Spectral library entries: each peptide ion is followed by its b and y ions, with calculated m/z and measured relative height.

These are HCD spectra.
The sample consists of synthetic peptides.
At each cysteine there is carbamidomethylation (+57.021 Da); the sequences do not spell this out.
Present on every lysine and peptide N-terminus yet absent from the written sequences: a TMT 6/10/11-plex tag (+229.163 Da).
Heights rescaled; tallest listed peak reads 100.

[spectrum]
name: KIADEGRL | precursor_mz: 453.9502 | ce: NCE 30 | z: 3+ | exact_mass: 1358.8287
mass/charge | Abund | assignment
:--- | :--- | :---
443.792 | 100 | b4^2+
508.313 | 48 | b5^2+
474.267 | 34 | y4
345.224 | 22 | y3
536.824 | 16 | b6^2+
294.218 | 13 | b1^2+
350.760 | 11 | b2^2+
386.278 | 10 | b3^2+
660.331 | 7 | y6
132.102 | 5 | y1
773.415 | 5 | y7
589.294 | 4 | y5

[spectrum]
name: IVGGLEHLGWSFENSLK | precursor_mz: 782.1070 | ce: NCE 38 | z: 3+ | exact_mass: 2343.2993
mass/charge | Abund | assignment
:--- | :--- | :---
798.492 | 100 | b6
468.279 | 46 | b7^2+
669.450 | 33 | b5
376.276 | 29 | y1
556.366 | 27 | b4
343.254 | 17 | b1
690.435 | 15 | y4
553.332 | 14 | b9^2+
576.392 | 13 | y3
489.360 | 12 | y2
1053.578 | 12 | y7
819.477 | 11 | y5
442.323 | 10 | b2
935.551 | 9 | b7
966.546 | 9 | y6
1296.679 | 8 | y9
499.344 | 6 | b3
524.821 | 5 | b8^2+
1239.657 | 3 | y8
1409.763 | 3 | y10
689.888 | 2 | b11^2+
1048.635 | 2 | b8
646.372 | 1 | b10^2+
763.422 | 1 | b12^2+
1105.657 | 1 | b9

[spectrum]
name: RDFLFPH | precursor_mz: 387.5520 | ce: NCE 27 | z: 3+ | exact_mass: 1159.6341
mass/charge | Abund | assignment
:--- | :--- | :---
454.763 | 100 | b5^2+
381.229 | 44 | b4^2+
156.077 | 36 | y1
503.290 | 27 | b6^2+
251.153 | 19 | b2^2+
253.130 | 13 | y2
324.687 | 9 | b3^2+
908.519 | 7 | b5
400.198 | 4 | y3
761.451 | 4 | b4
193.639 | 2 | b1^2+
660.350 | 1 | y5

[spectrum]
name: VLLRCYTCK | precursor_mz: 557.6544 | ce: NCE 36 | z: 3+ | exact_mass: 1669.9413
mass/charge | Abund | assignment
:--- | :--- | :---
536.306 | 100 | y2
637.354 | 76 | y3
376.276 | 51 | y1
442.323 | 50 | b2
671.862 | 44 | y8^2+
329.239 | 39 | b1
800.417 | 37 | y4
960.448 | 36 | y5
356.258 | 35 | b4^2+
555.407 | 32 | b3
436.273 | 10 | b5^2+
268.657 | 8 | y2^2+
615.320 | 8 | y7^2+
648.344 | 7 | b8^2+
517.805 | 6 | b6^2+
558.778 | 6 | y6^2+
319.181 | 5 | y3^2+
568.328 | 4 | b7^2+
711.508 | 4 | b4
1295.680 | 2 | b8

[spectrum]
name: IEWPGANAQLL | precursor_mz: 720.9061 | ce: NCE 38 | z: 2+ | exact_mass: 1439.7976
mass/charge | Abund | assignment
:--- | :--- | :---
658.376 | 100 | b3
472.297 | 52 | b2
812.450 | 43 | b5
883.488 | 38 | b6
997.530 | 21 | b7
343.254 | 20 | b1
1068.568 | 17 | b8
245.186 | 15 | y2
1196.626 | 10 | b9
132.102 | 7 | y1
969.515 | 4 | y9
755.429 | 2 | b4

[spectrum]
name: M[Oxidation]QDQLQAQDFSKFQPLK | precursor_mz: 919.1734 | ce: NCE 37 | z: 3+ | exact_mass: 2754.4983
mass/charge | Abund | assignment
:--- | :--- | :---
586.413 | 100 | y3
376.276 | 48 | y1
726.953 | 47 | y8^2+
714.471 | 13 | y4
620.291 | 12 | b3
609.902 | 11 | y6^2+
653.418 | 11 | y7^2+
377.206 | 10 | b1
884.014 | 10 | y11^2+
1068.615 | 10 | y14^2+
784.466 | 7 | y9^2+
748.350 | 6 | b4
948.043 | 6 | y12^2+
489.360 | 5 | y2
848.495 | 5 | y10^2+
1004.585 | 4 | y13^2+
1126.128 | 4 | y15^2+
1190.157 | 4 | y16^2+
1085.554 | 3 | b14^2+
1305.829 | 3 | y7
505.264 | 2 | b2

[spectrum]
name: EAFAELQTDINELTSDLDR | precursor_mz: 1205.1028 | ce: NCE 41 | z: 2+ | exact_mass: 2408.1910
mass/charge | Abund | assignment
:--- | :--- | :---
359.213 | 100 | b1
175.119 | 92 | y1
777.398 | 89 | b5
430.250 | 86 | b2
577.318 | 77 | b3
403.230 | 69 | y3
648.355 | 59 | b4
1175.590 | 30 | y10
890.482 | 25 | b6
819.421 | 17 | y7
1234.615 | 16 | b9
290.146 | 12 | y2
1018.541 | 11 | b7
706.337 | 9 | y6
518.257 | 8 | y4
605.289 | 8 | y5
1062.506 | 7 | y9
948.463 | 6 | y8
1290.617 | 5 | y11
1391.665 | 4 | y12
1632.807 | 3 | y14
1119.588 | 2 | b8
1347.699 | 2 | b10
1519.724 | 2 | y13
1461.742 | 1 | b11
1761.850 | 1 | y15
1832.887 | 1 | y16

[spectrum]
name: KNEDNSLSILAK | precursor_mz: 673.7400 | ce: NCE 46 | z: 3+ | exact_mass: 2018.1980
mass/charge | Abund | assignment
:--- | :--- | :---
473.274 | 100 | b4^2+
376.276 | 77 | y1
447.313 | 63 | y2
530.295 | 52 | b5^2+
573.811 | 47 | b6^2+
560.397 | 37 | y3
415.760 | 14 | b3^2+
760.513 | 13 | y5
630.353 | 12 | b7^2+
673.869 | 10 | b8^2+
945.541 | 10 | b4
673.481 | 9 | y4
587.428 | 8 | b1
337.244 | 7 | y4^2+
351.239 | 7 | b2^2+
1059.583 | 7 | b5
294.218 | 5 | b1^2+
659.874 | 5 | y10^2+
1146.615 | 5 | b6
701.471 | 4 | b2
1259.700 | 3 | b7
873.597 | 2 | y6
1318.742 | 2 | y10
1346.732 | 2 | b8